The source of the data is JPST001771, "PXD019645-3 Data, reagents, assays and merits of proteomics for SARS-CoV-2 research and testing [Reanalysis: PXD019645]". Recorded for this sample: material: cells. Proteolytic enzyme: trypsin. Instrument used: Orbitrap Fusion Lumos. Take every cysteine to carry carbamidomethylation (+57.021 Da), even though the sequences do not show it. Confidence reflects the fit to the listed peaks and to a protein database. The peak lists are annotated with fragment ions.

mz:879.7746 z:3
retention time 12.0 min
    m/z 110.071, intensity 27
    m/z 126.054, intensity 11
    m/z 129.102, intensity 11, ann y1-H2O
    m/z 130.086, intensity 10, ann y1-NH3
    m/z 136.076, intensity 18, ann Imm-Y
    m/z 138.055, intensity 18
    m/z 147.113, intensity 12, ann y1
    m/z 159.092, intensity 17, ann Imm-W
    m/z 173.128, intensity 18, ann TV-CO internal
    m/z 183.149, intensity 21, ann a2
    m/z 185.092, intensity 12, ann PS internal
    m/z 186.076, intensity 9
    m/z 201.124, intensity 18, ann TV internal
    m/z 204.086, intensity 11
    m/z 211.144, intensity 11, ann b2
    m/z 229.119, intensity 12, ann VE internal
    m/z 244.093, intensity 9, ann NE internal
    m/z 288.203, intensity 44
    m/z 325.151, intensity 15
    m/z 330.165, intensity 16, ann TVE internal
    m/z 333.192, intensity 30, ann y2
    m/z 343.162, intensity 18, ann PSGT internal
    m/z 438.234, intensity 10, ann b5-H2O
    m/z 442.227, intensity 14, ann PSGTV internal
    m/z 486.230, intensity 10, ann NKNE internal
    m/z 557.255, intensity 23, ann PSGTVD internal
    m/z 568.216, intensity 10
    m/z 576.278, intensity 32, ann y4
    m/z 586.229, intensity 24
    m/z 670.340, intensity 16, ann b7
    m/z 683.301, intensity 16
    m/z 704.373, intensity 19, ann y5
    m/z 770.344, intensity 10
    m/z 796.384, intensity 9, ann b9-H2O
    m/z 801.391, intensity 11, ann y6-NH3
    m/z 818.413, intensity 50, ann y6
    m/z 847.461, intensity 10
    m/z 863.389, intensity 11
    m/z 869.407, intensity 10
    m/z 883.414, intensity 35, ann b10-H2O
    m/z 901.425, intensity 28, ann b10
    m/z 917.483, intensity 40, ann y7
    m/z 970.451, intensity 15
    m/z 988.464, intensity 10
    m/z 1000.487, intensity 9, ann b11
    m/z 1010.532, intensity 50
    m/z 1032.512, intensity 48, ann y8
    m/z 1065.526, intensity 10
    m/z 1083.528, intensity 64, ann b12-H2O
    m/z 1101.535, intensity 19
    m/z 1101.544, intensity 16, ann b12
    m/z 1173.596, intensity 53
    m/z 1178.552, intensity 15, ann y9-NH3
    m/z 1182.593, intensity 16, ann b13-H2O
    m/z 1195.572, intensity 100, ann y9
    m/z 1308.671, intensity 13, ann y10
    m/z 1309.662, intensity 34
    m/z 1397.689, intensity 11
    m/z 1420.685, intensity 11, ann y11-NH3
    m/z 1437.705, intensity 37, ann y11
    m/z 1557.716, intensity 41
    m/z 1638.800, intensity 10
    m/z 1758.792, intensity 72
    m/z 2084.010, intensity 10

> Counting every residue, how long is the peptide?
Number of residues: 24.

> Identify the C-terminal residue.
Lysine (K)

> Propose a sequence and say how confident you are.
LPSGTVDGSSVTVEIYDVNKNEWK
Estimated confidence: 98%

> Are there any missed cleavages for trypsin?
missed=1; after K20.

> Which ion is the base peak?
For m/z 1195.572, the assignment is y9: the last 9 residues (YDVNKNEWK), charge 1+.

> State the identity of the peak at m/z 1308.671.
What appears at m/z 1308.671 is y10, namely the last 10 residues (IYDVNKNEWK), charge 1+.

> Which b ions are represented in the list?
b2, b7, b10, b11 and b12.